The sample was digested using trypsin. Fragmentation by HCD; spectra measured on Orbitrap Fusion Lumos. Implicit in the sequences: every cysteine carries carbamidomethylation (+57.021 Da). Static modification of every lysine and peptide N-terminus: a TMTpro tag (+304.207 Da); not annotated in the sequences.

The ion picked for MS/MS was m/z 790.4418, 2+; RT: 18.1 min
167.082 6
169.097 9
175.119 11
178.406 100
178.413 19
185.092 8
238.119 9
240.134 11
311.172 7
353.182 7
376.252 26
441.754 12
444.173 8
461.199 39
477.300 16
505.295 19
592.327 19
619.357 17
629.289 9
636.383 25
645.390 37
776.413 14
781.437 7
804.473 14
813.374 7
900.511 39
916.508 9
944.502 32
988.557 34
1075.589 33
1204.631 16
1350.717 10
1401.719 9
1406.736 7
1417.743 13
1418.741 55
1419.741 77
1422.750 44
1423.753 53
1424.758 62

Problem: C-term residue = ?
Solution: R, arginine.

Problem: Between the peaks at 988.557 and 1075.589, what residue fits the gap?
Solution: With a residue mass of 87.032, serine (S) matches the gap of 87.032.

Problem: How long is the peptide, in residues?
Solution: Peptide length = 13 residues.

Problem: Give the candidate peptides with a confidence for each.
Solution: AESPSPAPPPGLR (99%)

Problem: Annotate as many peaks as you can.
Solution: y1 at 175.12 | y6 at 636.38 | y8 at 804.47 | y10 at 988.56 | y11 at 1075.59 | y12 at 1204.63 | b1 at 376.25 | b2 at 505.30 | b3 at 592.33 | b5 at 776.41 | b7 at 944.50 | y6-NH3 at 619.36 | a2 at 477.30 | a7 at 916.51 | prec-H2O++ at 781.44 | internal-PSPA at 353.18

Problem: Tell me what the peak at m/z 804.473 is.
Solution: The annotation at m/z 804.473 is y8, which stands for the last 8 residues (PAPPPGLR), charge 1+.

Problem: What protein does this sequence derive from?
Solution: Spindlin interactor and repressor of chromatin-binding protein (SPINDOC, Q9BUA3), residues 306 to 318.

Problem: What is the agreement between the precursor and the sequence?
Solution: m/z (calc) = 790.4418; error = 0.0 ppm.